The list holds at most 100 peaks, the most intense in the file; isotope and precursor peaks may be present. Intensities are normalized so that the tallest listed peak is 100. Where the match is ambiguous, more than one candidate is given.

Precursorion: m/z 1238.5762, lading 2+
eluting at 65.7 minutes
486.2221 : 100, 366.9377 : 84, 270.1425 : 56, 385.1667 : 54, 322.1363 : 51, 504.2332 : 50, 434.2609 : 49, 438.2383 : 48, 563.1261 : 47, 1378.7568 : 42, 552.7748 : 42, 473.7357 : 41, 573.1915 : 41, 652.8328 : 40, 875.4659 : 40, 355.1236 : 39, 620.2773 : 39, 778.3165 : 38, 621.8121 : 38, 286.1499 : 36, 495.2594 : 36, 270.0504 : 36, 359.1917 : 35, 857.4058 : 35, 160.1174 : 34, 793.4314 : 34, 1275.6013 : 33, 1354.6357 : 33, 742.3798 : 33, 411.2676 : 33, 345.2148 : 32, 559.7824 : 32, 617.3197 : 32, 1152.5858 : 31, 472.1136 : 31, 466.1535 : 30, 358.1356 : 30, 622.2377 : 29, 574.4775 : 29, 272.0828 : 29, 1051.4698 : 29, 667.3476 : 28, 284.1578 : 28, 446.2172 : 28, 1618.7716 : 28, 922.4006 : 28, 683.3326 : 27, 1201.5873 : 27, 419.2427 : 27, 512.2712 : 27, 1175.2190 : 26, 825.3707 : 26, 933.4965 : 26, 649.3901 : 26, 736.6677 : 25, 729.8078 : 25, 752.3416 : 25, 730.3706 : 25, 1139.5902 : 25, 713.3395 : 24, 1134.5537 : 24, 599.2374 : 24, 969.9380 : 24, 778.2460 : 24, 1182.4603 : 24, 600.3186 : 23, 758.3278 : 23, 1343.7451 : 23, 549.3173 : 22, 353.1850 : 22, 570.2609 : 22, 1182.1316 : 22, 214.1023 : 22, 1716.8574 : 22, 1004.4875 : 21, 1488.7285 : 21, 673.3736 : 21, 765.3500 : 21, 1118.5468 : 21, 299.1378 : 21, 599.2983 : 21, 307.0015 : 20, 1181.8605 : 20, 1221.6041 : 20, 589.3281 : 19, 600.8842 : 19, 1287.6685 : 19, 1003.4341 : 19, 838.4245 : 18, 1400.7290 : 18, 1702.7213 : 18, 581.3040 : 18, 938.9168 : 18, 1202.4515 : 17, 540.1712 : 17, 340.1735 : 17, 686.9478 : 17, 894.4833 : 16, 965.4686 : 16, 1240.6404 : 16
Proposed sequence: SDSLTLQDESYSEQGTSVVFQR [60%]
Observed mass: 2475.138 Da
Labelled peaks: y4 (549.3173); b5 (504.2332); b6 (617.3197); y2-NH3 (286.1499); y8-H2O (875.4659); y15-H2O++ (857.4058); b3-H2O (272.0828); b4-H2O (385.1667); b5-H2O (486.2221); b6-H2O (599.2983)

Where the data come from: Organism(s): Rattus norvegicus. Sample details: strain: Sprague-Dawley; material: liver tissue. Protease for the digest: trypsin. MS instrument: impact II.